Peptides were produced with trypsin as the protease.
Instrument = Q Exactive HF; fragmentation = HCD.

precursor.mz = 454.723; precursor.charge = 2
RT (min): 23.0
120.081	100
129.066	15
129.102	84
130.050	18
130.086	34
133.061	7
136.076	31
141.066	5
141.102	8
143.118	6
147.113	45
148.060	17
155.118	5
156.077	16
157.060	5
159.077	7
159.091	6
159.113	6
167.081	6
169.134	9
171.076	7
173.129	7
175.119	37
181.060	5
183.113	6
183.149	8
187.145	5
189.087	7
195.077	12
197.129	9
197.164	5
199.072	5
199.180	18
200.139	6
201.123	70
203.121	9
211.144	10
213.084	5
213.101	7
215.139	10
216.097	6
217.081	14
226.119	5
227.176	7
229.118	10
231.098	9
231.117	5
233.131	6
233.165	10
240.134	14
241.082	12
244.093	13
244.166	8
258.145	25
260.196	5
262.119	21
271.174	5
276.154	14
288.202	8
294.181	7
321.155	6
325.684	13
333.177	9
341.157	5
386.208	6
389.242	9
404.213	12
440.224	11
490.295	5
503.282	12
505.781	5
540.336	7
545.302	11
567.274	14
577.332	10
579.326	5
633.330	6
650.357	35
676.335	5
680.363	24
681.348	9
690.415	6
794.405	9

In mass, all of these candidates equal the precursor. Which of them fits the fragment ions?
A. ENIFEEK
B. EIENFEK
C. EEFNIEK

Choice C, EEFNIEK.

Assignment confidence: 99%
Fragment matches: 120.081 Imm-F, 129.102 y1-H2O, 130.086 y1-NH3, 147.113 y1, 231.098 a2, 241.082 b2-H2O, 258.145 y2-H2O, 276.154 y2, 325.684 y5²⁺, 389.242 y3, 503.282 y4, 633.330 y5-NH3, 650.357 y5